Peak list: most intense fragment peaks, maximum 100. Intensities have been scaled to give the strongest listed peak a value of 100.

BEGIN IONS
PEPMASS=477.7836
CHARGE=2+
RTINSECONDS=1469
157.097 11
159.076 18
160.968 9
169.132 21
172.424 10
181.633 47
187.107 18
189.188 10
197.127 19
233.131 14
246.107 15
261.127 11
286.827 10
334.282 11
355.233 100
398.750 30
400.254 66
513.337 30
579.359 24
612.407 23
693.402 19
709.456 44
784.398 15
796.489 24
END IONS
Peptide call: SASPVLPGVK, probability 99%
Modifications: none
Formula: C43H75N11O13
Cleavages seen: 5 of 9
Fragment annotation: 157.097: int. GV, 159.076: b2, 169.132: int. PV-CO, 197.127: int. PV, 246.107: b3, 355.233: y7^2+, 398.750: y8^2+, 400.254: y4, 513.337: y5, 612.407: y6, 709.456: y7, 796.489: y8

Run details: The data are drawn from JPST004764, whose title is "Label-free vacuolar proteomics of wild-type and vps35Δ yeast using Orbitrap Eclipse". The biological material was derived from Saccharomyces cerevisiae. The sample: strain: BY4741; material: isolated vacuoles; genotype: vps35 deletion; time: stationary phase. enzyme=trypsin. The instrument in this experiment was Orbitrap Eclipse; ions were fragmented by HCD.